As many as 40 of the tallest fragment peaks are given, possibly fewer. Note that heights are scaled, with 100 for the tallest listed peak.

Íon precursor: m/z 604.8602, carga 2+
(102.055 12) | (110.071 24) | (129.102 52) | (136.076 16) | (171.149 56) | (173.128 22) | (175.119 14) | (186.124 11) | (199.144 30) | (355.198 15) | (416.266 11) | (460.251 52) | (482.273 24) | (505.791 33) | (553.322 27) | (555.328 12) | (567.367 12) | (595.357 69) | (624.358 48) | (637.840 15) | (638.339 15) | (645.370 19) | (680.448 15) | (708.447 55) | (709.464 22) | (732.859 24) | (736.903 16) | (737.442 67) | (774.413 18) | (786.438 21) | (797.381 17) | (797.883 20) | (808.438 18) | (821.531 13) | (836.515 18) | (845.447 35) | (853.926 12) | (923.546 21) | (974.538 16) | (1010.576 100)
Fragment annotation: 175.119 is y(1) +R, 416.266 is y(4) +AGL, 553.322 is y(5) +H, 624.358 is y(6) +A, 737.442 is y(7) +L, 836.515 is y(8) +V, 923.546 is y(9) +S, 1010.576 is y(10) +S, 505.791 is y(10)^2, 555.328 is y(11)^2 +V, 199.144 is b(2) +VV, 355.198 is b(4)-H2O, 171.149 is a(2), 110.071 is imm(H)
Suggested sequence: VVSSVLAHAGLR
Est. probability: 0.99
Close rivals: n/a
PTMs: none
Molecular formula: C53H93N17O15
Matched intensity: 43%
Cleavages seen: 9 of 11
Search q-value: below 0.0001
Observed mass: 1207.706 Da

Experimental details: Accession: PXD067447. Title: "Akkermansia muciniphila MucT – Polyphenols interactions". Sample species: Akkermansia muciniphila ATCC BAA-835. Conditions of this sample: strain: MucT (ATCC BAA-835); material: cells; medium: basal medium; treatment: vehicle control; time: 21 h. The protease used was trypsin. Fragmentation was carried out by HCD, with Orbitrap Exploris 480 as the instrument.